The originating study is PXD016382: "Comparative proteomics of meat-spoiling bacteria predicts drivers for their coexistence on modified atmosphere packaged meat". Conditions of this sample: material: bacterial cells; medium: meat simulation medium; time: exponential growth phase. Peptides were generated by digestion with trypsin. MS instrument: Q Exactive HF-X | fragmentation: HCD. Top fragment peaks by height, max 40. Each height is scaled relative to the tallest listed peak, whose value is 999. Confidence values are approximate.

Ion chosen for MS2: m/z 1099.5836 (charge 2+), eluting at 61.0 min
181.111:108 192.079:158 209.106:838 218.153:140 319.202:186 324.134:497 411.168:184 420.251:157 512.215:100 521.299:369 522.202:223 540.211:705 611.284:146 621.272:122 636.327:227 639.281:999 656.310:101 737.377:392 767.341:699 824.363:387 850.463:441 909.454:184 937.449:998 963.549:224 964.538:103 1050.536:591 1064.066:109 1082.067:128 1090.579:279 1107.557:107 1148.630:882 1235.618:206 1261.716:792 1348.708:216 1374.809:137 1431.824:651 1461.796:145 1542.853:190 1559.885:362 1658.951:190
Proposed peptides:
#1 AHDSEVQGILGQILTDTTTAK (high)
PTMs: none; Chemical formula: C93H156N26O35; Share of listed intensity explained: 96%; Bond coverage: 19 of 20; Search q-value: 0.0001; Organism: Leuconostoc gelidum; Neutral mass: 2197.153 Da; Stretches of unproven order: A20-K21
Annotated peaks: 181.11 is a2, 209.11 is b2, 218.15 is y2, 319.20 is y3, 324.13 is b3, 411.17 is b4, 420.25 is y4, 512.22 is a5, 521.30 is y5, 522.20 is b5-H2O, 540.21 is b5, 611.28 is a6, 621.27 is b6-H2O, 636.33 is y6, 639.28 is b6, 737.38 is y7, 767.34 is b7, 824.36 is b8, 850.46 is y8, 909.45 is a9, 937.45 is b9, 963.55 is y9, 1050.54 is b10, 1064.07 is y20^2, 1090.58 is prec-H2O^2, 1107.56 is b11, 1148.63 is y11, 1235.62 is b12, 1261.72 is y12, 1348.71 is b13, 1374.81 is y13, 1431.82 is y14, 1461.80 is b14, 1542.85 is y15-NH3, 1559.89 is y15, 1658.95 is y16